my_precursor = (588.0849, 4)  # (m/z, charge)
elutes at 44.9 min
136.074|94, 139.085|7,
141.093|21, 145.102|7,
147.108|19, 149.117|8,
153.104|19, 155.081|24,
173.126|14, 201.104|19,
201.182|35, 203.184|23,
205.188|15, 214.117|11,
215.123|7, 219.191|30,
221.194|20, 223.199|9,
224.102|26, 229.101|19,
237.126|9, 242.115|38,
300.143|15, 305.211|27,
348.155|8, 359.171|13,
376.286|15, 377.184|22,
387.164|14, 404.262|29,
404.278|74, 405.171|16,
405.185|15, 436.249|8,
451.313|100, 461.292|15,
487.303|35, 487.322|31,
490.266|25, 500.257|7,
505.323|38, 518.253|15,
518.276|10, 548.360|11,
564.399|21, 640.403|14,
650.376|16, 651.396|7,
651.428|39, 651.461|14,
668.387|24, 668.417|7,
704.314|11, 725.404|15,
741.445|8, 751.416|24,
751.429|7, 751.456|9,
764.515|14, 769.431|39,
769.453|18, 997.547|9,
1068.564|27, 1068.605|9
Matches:
#1 [+304.2054]-VTYTPMAPGSYLISIK[+304.2054]: 0.99
Mods: an iTRAQ 8-plex tag on the N-terminus and an iTRAQ 8-plex tag on K16; Chemical formula: C95[13C]14H177N23[15N]2O29S; Precursor error: -7.2 ppm
Annotation: 136.074 [Y immonium]; 155.081 [internal-PG]; 201.104 [internal-PM-28]; 229.101 [internal-PM]; 305.211 [intact tag]; 376.286 [a1]; 404.278 [b1]; 405.171 [internal-PGSY]; 451.313 [y1]; 487.322 [b2-18]; 505.323 [b2]; 518.253 [internal-PGSYL]; 564.399 [y2]; 650.376 [b3-18]; 651.428 [y3]; 668.387 [b3]; 751.429 [b4-18]; 764.515 [y4]; 769.431 [b4]; 1068.564 [b7]

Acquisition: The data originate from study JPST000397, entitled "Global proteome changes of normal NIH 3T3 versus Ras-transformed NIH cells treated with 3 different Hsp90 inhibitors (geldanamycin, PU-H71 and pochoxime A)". Origin (species): Mus musculus. An isogenic pair of normal and Ras-transformed NIH-3T3 mouse fibroblasts was used to test how three chemically different Hsp90 inhibitors (geldanamycin, PU-H71, pochoxime A) change the proteome, and whether transformed cells are more sensitive. Cells were treated at IC25 doses or with DMSO for 24 h, and the eight conditions were multiplexed with iTRAQ 8-plex in three biological experiments, each fractionated before LC-MS/MS. Protein digestion was performed with trypsin. Acquisition was done on TripleTOF 5600.